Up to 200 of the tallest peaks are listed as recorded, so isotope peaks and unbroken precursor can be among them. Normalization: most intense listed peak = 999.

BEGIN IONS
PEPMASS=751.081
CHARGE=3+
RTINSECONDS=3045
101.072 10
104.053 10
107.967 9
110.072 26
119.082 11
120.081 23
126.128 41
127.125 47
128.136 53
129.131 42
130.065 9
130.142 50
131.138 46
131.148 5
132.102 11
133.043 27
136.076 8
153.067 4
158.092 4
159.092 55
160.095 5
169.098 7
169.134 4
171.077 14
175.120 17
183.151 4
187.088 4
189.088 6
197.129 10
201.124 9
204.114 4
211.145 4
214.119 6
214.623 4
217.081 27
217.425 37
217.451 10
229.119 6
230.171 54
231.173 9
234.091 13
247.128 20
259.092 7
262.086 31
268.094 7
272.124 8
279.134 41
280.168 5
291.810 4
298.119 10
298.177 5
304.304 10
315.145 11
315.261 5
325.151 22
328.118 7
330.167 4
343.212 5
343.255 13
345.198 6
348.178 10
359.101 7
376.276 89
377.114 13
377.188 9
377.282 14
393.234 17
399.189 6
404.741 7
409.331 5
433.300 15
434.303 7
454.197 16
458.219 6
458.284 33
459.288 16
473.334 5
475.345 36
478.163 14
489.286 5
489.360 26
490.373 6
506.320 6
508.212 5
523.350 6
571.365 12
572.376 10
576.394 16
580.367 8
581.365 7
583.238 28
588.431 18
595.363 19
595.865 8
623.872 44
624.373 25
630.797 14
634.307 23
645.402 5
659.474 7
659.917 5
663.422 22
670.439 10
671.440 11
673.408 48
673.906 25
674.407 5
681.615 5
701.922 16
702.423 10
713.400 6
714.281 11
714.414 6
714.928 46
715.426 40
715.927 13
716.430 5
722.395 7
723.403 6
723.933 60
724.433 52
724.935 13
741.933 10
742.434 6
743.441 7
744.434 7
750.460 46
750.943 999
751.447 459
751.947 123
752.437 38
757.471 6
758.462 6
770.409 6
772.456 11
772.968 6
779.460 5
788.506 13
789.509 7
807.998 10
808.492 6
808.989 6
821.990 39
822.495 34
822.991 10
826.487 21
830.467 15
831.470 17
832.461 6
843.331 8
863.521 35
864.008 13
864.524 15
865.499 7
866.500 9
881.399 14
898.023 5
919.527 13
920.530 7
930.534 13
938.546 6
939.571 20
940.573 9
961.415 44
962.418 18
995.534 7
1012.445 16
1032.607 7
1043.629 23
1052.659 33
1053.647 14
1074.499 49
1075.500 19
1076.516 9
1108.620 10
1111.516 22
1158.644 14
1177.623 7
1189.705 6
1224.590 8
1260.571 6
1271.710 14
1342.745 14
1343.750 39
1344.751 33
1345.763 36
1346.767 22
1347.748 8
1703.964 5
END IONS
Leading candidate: [TMT6plex]-DLGPTLLIHGVTPVTC[Carbamidomethyl]TDL (98%)
Mods: a TMT 6/10/11-plex tag on the N-terminus and carbamidomethylation on C16 | Formula: C97[13C]4H168N23[15N]O31S | Calculated monoisotopic mass: 2250.2133 Da | Explained intensity: 26% | Bond coverage: 16 of 18 | Source protein: Solute carrier family 12 member 9 (Slc12a9, Q66HR0) | Position in protein: 896-914 | Organism: Rattus norvegicus
Annotation: 110.072 is imm H | 126.128 is reporter | 127.125 is reporter | 128.136 is reporter | 129.131 is reporter | 130.142 is reporter | 131.138 is reporter | 131.148 is reporter | 132.102 is y(1) | 133.043 is imm C(cam) | 229.119 is y(2)-H2O | 230.171 is tag ion | 231.173 is tag ion 13C | 247.128 is y(2) | 280.168 is VTP-H2O internal | 298.177 is VTP internal | 330.167 is y(3)-H2O | 345.198 is b(1) | 348.178 is y(3) | 359.101 is C[Carbamidomethyl]TD-H2O internal | 377.114 is C[Carbamidomethyl]TD internal | 458.284 is b(2) | 459.288 is b(2) 13C | 478.163 is TC[Carbamidomethyl]TD internal | 508.212 is y(4) | 595.363 is b(9)^2 | 595.865 is b(9)^2 13C | 623.872 is b(10)^2 | 624.373 is b(10)^2 13C | 673.408 is b(11)^2 | 673.906 is b(11)^2 13C | 674.407 is b(11)^2 13C2 | 713.400 is b(5) | 714.928 is b(12)-H2O^2 | 715.426 is b(12)-H2O^2 13C | 715.927 is b(12)-H2O^2 13C2 | 716.430 is b(12)-H2O^2 13C3 | 723.933 is b(12)^2 | 724.433 is b(12)^2 13C | 724.935 is b(12)^2 13C2 | 772.456 is b(13)^2 | 821.990 is b(14)^2 | 822.495 is b(14)^2 13C | 822.991 is b(14)^2 13C2 | 826.487 is b(6) | 863.521 is b(15)-H2O^2 | 939.571 is b(7) | 940.573 is b(7) 13C | 1052.659 is b(8) | 1189.705 is b(9)

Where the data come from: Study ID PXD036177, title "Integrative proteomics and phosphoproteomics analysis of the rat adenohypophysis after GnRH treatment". Sample organism: Rattus norvegicus. Conditions of this sample: material: adenohypophysis; multiplexed conditions: negative control and GnRH (gonadorelin) treated. Protein digestion was performed with trypsin. Which instrument and fragmentation? Q Exactive HF and HCD.